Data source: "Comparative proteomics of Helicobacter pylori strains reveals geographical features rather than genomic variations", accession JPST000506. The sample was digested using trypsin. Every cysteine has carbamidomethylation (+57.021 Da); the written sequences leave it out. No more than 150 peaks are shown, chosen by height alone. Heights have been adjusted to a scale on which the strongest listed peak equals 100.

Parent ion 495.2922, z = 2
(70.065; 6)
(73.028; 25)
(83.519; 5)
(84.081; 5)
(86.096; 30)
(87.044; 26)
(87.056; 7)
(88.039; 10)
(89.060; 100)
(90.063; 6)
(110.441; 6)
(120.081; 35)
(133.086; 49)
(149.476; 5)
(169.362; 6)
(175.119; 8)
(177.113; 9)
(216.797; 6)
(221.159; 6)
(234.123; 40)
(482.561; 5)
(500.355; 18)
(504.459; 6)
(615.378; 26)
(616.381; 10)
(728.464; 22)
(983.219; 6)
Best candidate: NFLDLVLR [confident]
Modifications: none; Molecular formula: C46H76N12O12; Monoisotopic mass: 988.5706 Da; Precursor mass error: -0.7 ppm; Bond coverage: 4 of 7; Measured neutral mass: 988.570 Da; Order taken from the database: N1-F2, L5-L7
Fragment matches: [(86.10, "L/I immonium"), (87.06, "a1"), (88.04, "D immonium"), (120.08, "F immonium"), (175.12, "y1"), (234.12, "a2"), (500.36, "y4"), (615.38, "y5"), (616.38, "y5 isotope"), (728.46, "y6")]